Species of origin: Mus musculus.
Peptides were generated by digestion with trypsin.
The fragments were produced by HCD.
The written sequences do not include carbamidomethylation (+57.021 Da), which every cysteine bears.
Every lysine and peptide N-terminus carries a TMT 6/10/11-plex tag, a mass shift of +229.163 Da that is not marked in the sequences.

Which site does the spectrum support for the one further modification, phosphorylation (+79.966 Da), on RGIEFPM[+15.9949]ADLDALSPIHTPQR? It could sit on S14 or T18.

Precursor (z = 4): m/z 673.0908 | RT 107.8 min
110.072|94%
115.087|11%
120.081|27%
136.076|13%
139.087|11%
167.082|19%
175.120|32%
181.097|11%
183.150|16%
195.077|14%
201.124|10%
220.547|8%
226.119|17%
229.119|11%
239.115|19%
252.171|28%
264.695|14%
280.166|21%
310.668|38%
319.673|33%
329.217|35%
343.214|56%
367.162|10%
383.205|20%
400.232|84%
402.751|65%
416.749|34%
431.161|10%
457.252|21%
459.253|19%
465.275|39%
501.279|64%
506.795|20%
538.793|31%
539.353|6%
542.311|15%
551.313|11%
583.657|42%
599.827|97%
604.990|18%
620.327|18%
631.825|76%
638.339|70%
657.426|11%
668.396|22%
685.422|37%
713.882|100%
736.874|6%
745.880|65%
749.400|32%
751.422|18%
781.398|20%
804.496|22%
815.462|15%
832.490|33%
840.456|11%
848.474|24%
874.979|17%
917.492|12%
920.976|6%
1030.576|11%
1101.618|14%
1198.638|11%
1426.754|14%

Agreement with y5++ at 319.673, y4+ at 501.279 and y5+ at 638.339 is found for S14 but not for T18. Localized to S14: RGIEFPM[+15.9949]ADLDALS[+79.9663]PIHTPQR.

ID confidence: near certain, 99%
Ions assigned: {"y1+": 175.12, "y3+": 400.23, "y4+": 501.28, "y5+": 638.34, "y5++": 319.67, "y6+": 751.42, "y7+": 848.47, "b4+": 685.42, "b4++": 343.21, "b5+": 832.49, "b5++": 416.75, "b6++": 465.28, "b7++": 538.79, "b9++": 631.83, "b11++": 745.88, "b12++": 781.40, "y3-NH3+": 383.21, "y5-H2O+": 620.33, "y5-H2O++": 310.67, "y8-H3PO4+": 917.49, "y8-H3PO4++": 459.25, "y9-H3PO4+": 1030.58, "y10-H3PO4+": 1101.62, "y10-H3PO4++": 551.31, "b3-NH3+": 539.35, "b4-NH3+": 668.40, "b5-NH3+": 815.46, "b9-CH4SO+": 1198.64, "b11-CH4SO+": 1426.75, "b11-H2O++": 736.87, "b15-H3PO4++": 920.98, "a4+": 657.43, "a5+": 804.50, "int(DL-CO)": 201.12, "int(PQ)": 226.12, "int(DL)": 229.12, "int(HT)": 239.12, "int(PM[+15.9949]AD)": 431.16, "imm. H": 110.07, "imm. F": 120.08}